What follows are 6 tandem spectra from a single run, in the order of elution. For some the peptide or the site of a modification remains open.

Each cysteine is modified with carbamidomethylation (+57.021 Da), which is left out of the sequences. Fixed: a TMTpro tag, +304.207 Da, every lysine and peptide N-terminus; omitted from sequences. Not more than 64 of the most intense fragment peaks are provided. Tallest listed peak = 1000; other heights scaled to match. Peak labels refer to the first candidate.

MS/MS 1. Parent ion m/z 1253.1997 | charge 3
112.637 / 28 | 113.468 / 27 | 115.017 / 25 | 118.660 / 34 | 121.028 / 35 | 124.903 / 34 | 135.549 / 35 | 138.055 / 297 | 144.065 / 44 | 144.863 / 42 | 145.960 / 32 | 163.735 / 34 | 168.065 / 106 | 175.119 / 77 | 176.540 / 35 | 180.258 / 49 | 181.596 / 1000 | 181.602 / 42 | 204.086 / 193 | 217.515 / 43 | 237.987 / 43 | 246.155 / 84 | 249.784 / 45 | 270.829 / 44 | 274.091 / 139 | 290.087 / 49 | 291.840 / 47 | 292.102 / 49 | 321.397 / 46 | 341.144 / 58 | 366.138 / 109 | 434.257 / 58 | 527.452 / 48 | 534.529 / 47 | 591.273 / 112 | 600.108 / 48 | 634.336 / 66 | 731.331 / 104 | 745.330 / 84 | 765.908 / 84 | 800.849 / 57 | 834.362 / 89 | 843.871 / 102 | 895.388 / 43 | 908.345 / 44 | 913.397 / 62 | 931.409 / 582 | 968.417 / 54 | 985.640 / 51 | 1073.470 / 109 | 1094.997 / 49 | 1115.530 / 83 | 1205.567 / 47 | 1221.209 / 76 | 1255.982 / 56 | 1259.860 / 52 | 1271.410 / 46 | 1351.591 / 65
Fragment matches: 931.409: y9; 591.273: y5; 834.362: y8; 246.155: y2; 1115.530: y11; 175.119: y1; 634.336: b3; 1351.591: b11; 913.397: y9-H2O; 341.144: PAGD internal; 434.257: b1
Proposed peptides:
1. EAEGEGNTGSDHQS(ph)TELDGTQDAIPAGDESEAR, low, 40%
2. EAEGEGNTGSDHQSTELDGT(ph)QDAIPAGDESEAR, very low, 25%
3. EAEGEGNTGSDHQST(ph)ELDGTQDAIPAGDESEAR, very low, 20%
4. other, very low, 15%
Too few site-determining ions to place the modification firmly.

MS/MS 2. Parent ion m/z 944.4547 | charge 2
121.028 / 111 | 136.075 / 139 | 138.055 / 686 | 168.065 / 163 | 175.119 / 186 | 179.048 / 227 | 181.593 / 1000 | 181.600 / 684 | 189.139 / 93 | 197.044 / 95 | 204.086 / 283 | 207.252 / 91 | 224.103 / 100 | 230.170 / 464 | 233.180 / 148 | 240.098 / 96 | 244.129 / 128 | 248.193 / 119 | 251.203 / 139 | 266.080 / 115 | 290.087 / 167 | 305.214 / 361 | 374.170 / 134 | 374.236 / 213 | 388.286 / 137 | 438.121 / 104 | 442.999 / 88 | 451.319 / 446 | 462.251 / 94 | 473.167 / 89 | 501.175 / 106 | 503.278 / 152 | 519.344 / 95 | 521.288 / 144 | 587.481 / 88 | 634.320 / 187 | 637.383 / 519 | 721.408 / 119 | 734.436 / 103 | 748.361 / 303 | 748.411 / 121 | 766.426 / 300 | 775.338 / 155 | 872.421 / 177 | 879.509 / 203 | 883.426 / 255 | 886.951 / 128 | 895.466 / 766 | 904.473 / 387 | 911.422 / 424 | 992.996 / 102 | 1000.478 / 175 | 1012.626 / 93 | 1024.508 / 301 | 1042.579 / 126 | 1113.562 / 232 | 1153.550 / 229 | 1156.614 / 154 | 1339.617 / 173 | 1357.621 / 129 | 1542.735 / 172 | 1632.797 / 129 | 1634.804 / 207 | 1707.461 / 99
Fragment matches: 895.466: p-H3PO4^2; 637.383: y3; 451.319: y1; 911.422: b5-H3PO4; 305.214: intact tag; 748.361: b4-H3PO4; 1024.508: b6-H3PO4; 766.426: y4; 1153.550: b7-H3PO4; 879.509: y5; 634.320: b3-H3PO4; 1339.617: b9-H3PO4; 1156.614: y7; 503.278: b2-H3PO4; 136.075: immonium Y; 1042.579: y6; 748.411: y4-H2O
Proposed peptides:
1. S(ph)EMNYIEGEK, very high, 99%

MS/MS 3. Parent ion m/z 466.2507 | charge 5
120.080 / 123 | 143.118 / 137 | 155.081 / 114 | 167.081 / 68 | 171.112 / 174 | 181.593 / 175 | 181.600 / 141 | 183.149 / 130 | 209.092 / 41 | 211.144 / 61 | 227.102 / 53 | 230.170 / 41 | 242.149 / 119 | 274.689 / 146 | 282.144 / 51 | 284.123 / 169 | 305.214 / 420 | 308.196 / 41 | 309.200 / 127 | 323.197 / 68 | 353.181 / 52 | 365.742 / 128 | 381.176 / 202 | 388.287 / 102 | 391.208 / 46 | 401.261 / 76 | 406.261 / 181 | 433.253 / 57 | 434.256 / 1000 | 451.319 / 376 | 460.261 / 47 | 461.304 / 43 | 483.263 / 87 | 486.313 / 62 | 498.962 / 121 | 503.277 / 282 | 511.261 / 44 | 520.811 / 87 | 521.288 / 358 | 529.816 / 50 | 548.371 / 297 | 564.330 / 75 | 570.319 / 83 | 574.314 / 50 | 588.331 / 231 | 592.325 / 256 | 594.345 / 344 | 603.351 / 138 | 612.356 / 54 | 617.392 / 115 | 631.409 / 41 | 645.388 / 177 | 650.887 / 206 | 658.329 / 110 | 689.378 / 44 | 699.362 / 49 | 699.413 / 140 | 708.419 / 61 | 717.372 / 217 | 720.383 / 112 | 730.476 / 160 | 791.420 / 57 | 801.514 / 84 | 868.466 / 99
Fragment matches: 434.256: b1; 305.214: intact tag; 451.319: y1; 548.371: y2; 588.331: b3; 717.372: b4; 381.176: PGEP internal; 406.261: a1; 284.123: PGE internal; 274.689: y2^2; 603.351: y8-H3PO4^2; 120.080: immonium F; 570.319: b3-H2O; 708.419: y10-H3PO4^2; 791.420: b12-NH3^2; 529.816: y7-H3PO4^2; 699.362: b4-H2O; 391.208: FSR internal; 689.378: a4; 308.196: PPL internal; 631.409: y3-H3PO4
Proposed peptides:
1. EPGEPPLFSRPST(ph)PK, moderate, 70%
2. EPGEPPLFS(ph)RPSTPK, very low, 15%
3. EPGEPPLFSRPS(ph)TPK, very low, 15%
Too few site-determining ions to place the modification firmly.

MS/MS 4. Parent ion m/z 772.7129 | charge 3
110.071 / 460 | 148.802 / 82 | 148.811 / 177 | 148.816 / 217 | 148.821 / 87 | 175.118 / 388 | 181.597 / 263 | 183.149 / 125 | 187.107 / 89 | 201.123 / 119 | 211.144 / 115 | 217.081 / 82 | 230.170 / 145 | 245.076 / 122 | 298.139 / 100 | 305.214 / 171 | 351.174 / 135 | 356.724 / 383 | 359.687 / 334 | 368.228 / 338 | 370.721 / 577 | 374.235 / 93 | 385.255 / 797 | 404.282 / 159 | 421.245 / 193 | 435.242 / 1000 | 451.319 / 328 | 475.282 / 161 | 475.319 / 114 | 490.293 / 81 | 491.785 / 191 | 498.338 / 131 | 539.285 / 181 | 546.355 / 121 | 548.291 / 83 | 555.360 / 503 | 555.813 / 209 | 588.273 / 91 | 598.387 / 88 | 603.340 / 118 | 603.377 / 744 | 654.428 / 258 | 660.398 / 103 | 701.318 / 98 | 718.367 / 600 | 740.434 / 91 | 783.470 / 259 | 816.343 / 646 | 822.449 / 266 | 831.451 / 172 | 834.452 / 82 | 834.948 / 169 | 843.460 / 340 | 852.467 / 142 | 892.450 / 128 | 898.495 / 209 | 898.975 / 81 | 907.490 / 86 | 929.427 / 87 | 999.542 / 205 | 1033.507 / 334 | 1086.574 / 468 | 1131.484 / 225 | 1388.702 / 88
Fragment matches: 385.255: y3; 816.343: b4; 718.367: b4-H3PO4; 555.360: y5; 1086.574: y10; 175.118: y1; 368.228: y3-NH3; 1033.507: b7-H3PO4; 783.470: y7; 654.428: y6; 1131.484: b7; 898.495: y8; 999.542: y9; 831.451: b5-H3PO4; 305.214: intact tag; 475.282: b2-H3PO4; 498.338: y4; 603.340: b3-H3PO4; 701.318: b3; 929.427: b5
Proposed peptides:
1. S(ph)TQDLSDVSTDEVGIPLR, moderate, 75%
2. ST(ph)QDLSDVSTDEVGIPLR, very low, 25%
Too few site-determining ions to place the modification firmly.

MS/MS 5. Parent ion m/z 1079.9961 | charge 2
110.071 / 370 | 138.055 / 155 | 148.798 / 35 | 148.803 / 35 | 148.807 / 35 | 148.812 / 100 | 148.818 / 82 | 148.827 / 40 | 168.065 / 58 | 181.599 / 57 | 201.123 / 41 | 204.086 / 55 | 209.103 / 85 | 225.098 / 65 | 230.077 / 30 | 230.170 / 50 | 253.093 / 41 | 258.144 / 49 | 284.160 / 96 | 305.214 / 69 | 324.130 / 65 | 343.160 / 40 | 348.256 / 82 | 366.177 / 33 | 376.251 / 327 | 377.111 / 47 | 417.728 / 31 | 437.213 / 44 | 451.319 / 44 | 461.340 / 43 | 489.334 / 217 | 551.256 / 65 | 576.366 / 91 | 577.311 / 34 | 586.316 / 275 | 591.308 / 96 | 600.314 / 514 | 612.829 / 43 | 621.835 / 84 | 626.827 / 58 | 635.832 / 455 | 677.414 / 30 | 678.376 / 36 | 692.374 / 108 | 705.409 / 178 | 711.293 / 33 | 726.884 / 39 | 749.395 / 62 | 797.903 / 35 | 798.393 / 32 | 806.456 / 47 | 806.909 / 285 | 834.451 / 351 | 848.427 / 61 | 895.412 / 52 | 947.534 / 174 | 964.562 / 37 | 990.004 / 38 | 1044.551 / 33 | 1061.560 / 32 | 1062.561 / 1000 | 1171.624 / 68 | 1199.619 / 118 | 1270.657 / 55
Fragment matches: 1062.561: b7; 600.314: b8^2; 635.832: b9^2; 110.071: immonium H; 834.451: b5; 376.251: b1; 806.909: b12^2; 489.334: b2; 705.409: b4; 947.534: b6; 1199.619: b8; 692.374: b10^2; 591.308: b8-H2O^2; 576.366: b3; 209.103: HA internal; 348.256: a1; 305.214: intact tag; 1171.624: a8; 225.098: DH-CO internal; 324.130: DHA internal; 749.395: b11^2; 626.827: b9-H2O^2; 1270.657: b9; 377.111: NDM(ox) internal; 806.456: a5; 437.213: LDHA internal; 461.340: a2; 201.123: y2-H3PO4; 253.093: DH internal; 343.160: LND internal; 797.903: b12-H2O^2; 366.177: LDH internal; 1044.551: b7-H2O; 798.393: b12-NH3^2; 677.414: a4; 230.077: ND internal
Proposed peptides:
1. AISEELDHALNDM(ox)TS(ph)I, moderate, 80%
2. AISEELDHALNDM(ox)T(ph)SI, very low, 20%
Too few site-determining ions to place the modification firmly.

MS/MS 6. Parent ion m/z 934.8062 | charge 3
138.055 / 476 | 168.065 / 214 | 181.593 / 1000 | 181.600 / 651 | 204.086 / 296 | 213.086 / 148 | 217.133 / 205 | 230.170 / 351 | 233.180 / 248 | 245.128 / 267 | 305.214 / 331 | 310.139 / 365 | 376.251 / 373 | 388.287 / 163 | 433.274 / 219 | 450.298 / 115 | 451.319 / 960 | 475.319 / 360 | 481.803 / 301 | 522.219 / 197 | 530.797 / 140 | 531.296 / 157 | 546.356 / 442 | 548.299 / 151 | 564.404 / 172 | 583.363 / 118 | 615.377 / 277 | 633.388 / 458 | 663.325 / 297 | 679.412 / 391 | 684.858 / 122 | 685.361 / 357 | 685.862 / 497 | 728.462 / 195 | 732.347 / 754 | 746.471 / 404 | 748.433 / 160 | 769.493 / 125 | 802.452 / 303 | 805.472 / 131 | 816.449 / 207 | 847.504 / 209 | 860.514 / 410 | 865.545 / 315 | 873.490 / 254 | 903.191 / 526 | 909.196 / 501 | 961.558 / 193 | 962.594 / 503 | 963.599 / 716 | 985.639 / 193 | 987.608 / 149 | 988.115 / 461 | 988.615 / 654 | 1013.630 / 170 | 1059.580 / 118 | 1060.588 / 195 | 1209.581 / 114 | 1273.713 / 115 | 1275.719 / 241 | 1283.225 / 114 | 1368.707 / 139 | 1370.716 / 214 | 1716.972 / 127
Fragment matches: 451.319: y1; 633.388: b4; 546.356: b3; 860.514: b6; 746.471: b5; 679.412: y3; 376.251: b1; 310.139: PPD internal; 475.319: b2; 305.214: intact tag; 615.377: b4-H2O; 847.504: y5-H3PO4; 522.219: PPDPD internal; 728.462: b5-H2O; 961.558: b7; 748.433: y4-H3PO4; 1368.707: y10-H3PO4; 684.858: y10-H3PO4^2; 1059.580: y7-H3PO4
Proposed peptides:
1. AVASLNTPFMPPDPDVS(ph)PMK, very high, 99%

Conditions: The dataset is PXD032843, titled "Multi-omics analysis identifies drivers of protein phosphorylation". The sample originates from Mus musculus. The study asks which genetic factors drive protein phosphorylation across genetically diverse mice. Heart, kidney and liver from one male and one female mouse of each of 58 Collaborative Cross strains were profiled for proteins, phosphopeptides and transcripts. Phosphorylation QTL were mapped and mediation analysis identified kinases and other regulators. Each run is a TMT multiplex of many mice. Sample conditions: strain: Collaborative Cross strains (mixed in multiplex); material: heart; treatment: fasted 6 hours; extract: Fe-NTA phosphopeptide enrichment; multiplexed samples: male and female mice of 58 Collaborative Cross strains plus pooled reference. The sample was digested using trypsin. Fragmented using HCD.